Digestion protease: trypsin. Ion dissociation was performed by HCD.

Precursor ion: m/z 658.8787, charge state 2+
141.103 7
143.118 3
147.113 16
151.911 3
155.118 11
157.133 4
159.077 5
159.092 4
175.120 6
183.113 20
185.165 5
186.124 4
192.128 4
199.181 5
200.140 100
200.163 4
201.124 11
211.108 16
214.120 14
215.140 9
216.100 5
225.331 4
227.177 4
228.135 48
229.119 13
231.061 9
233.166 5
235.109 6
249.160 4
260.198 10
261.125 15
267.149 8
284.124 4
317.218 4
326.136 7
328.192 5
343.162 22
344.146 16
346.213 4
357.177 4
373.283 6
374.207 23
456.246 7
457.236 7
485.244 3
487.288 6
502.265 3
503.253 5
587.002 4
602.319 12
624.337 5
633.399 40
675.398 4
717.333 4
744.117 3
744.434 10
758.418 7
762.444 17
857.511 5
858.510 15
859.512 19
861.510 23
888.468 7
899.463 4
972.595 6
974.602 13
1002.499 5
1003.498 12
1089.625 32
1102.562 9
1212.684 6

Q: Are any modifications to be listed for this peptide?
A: No, there is none to report.

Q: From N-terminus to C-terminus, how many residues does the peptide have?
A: Residue count: 11.

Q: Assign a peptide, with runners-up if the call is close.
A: NLDLVEPYILK
How sure: confident

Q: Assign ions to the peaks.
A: 147.113 [y1] | 260.198 [y2] | 373.283 [y3] | 633.399 [y5] | 762.444 [y6] | 861.510 [y7] | 974.602 [y8] | 1089.625 [y9] | 228.135 [b2] | 343.162 [b3] | 456.246 [b4] | 744.434 [y6-H2O] | 211.108 [b2-NH3] | 326.136 [b3-NH3] | 200.140 [a2] | 199.181 [internal IL-CO] | 201.124 [internal LD-CO] | 227.177 [internal IL] | 229.119 [internal LD] | 261.125 [internal PY] | 374.207 [internal PYI] | 503.253 [internal EPYI]

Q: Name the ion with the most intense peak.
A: The peak at m/z 200.140 is a2: the first 2 residues (NL), charge 1+, minus CO.

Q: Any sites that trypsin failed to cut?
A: The peptide contains none.